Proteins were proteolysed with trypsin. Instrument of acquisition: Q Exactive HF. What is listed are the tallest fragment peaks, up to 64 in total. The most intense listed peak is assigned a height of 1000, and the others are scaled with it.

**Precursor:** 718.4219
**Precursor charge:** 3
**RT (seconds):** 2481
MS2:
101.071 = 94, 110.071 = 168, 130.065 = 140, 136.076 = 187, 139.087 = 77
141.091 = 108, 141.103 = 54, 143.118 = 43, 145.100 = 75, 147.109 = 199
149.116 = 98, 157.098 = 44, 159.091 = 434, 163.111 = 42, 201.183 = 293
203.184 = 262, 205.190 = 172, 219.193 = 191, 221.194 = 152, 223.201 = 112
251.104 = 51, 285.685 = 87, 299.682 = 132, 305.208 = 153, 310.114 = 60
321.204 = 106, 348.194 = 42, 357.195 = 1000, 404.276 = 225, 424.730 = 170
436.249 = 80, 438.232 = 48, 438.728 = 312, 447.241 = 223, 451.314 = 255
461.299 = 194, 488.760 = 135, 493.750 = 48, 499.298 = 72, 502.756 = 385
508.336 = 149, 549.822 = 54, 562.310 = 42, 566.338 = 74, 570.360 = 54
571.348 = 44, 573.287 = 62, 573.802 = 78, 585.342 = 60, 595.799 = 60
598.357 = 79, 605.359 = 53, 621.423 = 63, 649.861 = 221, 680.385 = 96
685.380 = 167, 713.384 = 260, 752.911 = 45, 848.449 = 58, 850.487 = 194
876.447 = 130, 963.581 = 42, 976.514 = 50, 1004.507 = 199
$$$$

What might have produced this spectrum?
[iTRAQ8plex]-MK[iTRAQ8plex]ETAEAYLGK[iTRAQ8plex]
Confidence: strong, 90%
Close rivals: -

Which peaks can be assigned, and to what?
136.076 is immonium Y | 305.208 is tag ion | 436.249 is b1+ | 451.314 is y1+ | 499.298 is b3++ | 508.336 is y2+ | 549.822 is b4++ | 585.342 is b5++ | 621.423 is y3+ | 649.861 is b6++ | 685.380 is b7++ | 850.487 is y10-H2O++

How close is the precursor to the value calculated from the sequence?
Computed m/z 718.4183, giving +5.0 ppm error.

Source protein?
Endoplasmic reticulum chaperone BIP (HSPA5, A0A8C2RB60), residues 154 to 164.